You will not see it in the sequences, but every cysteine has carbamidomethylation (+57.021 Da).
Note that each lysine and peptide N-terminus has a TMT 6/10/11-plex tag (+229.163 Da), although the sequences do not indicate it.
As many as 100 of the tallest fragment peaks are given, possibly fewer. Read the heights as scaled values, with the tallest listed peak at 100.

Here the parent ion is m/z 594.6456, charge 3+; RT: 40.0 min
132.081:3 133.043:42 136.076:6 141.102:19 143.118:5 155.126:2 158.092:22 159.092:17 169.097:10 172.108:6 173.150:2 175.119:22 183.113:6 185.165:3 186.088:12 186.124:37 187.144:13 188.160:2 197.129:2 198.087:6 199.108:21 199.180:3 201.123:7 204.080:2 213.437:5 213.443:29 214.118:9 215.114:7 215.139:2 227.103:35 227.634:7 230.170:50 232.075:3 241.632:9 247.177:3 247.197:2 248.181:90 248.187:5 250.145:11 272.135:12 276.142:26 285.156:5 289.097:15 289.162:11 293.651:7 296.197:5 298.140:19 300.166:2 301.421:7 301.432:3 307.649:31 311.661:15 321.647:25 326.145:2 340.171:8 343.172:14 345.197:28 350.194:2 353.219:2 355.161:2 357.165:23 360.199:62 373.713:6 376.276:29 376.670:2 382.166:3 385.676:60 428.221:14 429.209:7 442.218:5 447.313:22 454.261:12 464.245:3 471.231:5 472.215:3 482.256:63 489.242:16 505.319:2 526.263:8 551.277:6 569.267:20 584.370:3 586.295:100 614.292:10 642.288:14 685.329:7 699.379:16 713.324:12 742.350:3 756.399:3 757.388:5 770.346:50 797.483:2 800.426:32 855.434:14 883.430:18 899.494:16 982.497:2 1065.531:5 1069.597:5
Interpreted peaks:
* 175.12 = y1+
* 289.16 = y3+
* 360.20 = y4+
* 489.24 = y5+
* 586.30 = y6+
* 293.65 = y6++
* 699.38 = y7+
* 350.19 = y7++
* 800.43 = y8+
* 899.49 = y9+
* 1069.60 = y11+
* 345.20 = b1+
* 482.26 = b2+
* 241.63 = b2++
* 642.29 = b3+
* 321.65 = b3++
* 713.32 = b4+
* 357.17 = b4++
* 770.35 = b5+
* 385.68 = b5++
* 883.43 = b6+
* 442.22 = b6++
* 982.50 = b7+
* 158.09 = y1-NH3+
* 215.11 = y2-NH3+
* 272.14 = y3-NH3+
* 343.17 = y4-NH3+
* 471.23 = y5-H2O+
* 472.22 = y5-NH3+
* 569.27 = y6-NH3+
* 464.25 = b2-H2O+
* 376.67 = b5-H2O++
* 1065.53 = b8-H2O+
* 454.26 = a2+
* 614.29 = a3+
* 685.33 = a4+
* 742.35 = a5+
* 855.43 = a6+
* 183.11 = internal VT-H2O
* 186.09 = internal AGG
* 187.14 = internal TL-CO
* 197.13 = internal TL-H2O
* 199.11 = internal PE-CO
* 201.12 = internal VT
* 204.08 = internal CA-CO
* 215.14 = internal TL
* 227.10 = internal PE
* 232.08 = internal CA
* 289.10 = internal CAG
* 298.14 = internal PEA
* 355.16 = internal PEAG
* 133.04 = immonium C(cam)
* 230.17 = whole tag
Top hit: DHCAGLVTLPEAGGR - near certain
Mods: only the fixed ones
Elemental formula: C72[13C]4H125N22[15N]O24S
Monoisotopic mass: 1780.9093 Da
Precursor error: +3.2 ppm
Intensity explained: 66%
Backbone bonds with an ion: 13 of 14
Organism: Mus musculus
Measured neutral mass: 1780.915 Da

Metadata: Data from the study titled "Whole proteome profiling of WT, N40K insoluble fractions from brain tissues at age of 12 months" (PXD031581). Derived from Mus musculus. Conditions of this sample: run type: fraction series; material: hippocampus; time: 12 months of age; extract: RIPA-insoluble fraction (8 M urea, 2% SDS); tmt mix: wild type and N40K transgenic; fraction: 32. Proteins were cut into peptides with trypsin. The spectra come from Q Exactive HF, and fragmentation was by HCD.